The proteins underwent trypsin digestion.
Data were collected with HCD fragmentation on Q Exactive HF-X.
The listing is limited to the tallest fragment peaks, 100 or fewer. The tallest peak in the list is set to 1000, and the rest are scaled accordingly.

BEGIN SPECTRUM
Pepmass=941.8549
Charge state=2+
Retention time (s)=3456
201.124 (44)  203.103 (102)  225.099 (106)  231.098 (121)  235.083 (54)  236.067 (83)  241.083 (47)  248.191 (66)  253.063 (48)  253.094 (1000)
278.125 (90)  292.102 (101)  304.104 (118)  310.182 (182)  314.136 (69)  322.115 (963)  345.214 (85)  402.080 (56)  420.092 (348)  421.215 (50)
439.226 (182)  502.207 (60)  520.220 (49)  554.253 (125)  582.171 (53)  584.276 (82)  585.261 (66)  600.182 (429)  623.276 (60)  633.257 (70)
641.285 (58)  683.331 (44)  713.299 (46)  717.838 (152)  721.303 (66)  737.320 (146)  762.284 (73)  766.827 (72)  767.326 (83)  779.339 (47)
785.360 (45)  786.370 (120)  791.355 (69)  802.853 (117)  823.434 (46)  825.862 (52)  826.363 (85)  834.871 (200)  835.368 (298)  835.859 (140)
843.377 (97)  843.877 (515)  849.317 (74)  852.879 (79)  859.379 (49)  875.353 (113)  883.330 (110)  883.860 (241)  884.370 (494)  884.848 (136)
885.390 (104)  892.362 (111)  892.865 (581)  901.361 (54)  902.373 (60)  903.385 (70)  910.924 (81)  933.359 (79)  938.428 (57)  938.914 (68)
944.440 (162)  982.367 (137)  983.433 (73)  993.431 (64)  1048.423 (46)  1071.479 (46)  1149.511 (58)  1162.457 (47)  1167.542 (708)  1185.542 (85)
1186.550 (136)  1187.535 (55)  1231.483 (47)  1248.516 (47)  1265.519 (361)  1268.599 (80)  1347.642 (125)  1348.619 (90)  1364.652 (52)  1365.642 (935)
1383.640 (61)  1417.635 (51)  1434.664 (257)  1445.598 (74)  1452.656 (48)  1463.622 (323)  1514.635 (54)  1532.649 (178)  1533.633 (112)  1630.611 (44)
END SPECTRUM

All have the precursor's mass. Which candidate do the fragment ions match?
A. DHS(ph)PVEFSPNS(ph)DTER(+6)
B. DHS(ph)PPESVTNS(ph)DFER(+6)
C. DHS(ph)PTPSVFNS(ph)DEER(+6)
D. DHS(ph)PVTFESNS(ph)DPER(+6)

DHS(ph)PTPSVFNS(ph)DEER(+6) (C). Matched b and y ions by option: 5 for A, 5 for B, 13 for C and 5 for D.

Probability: 0.99
Annotation: y2 = 310.182, y3 = 439.226, y4 = 554.253, y7 = 982.367, y10 = 1265.519, y10^2 = 633.257, y12 = 1463.622, y13 = 1630.611, b2 = 253.094, b3 = 420.092, b8 = 901.361, b9 = 1048.423, b10 = 1162.457, y3-H2O = 421.215, y5-H3PO4 = 623.276, y6-H3PO4 = 737.320, y10-H3PO4 = 1167.542, y10-H3PO4^2 = 584.276, y11-H3PO4 = 1268.599, y12-H3PO4 = 1365.642, y12-H2O = 1445.598, y12-H3PO4^2 = 683.331, y13-H3PO4 = 1532.649, y13-H3PO4^2 = 766.827, b2-H2O = 235.083, b3-H3PO4 = 322.115, b3-H2O = 402.080, b5-H3PO4 = 520.220, b5-H2O = 600.182, b8-H2O = 883.330, b11-H3PO4 = 1231.483, a2 = 225.099, prec-H3PO4^2 = 892.865, y13-H3PO4^2 13C = 767.326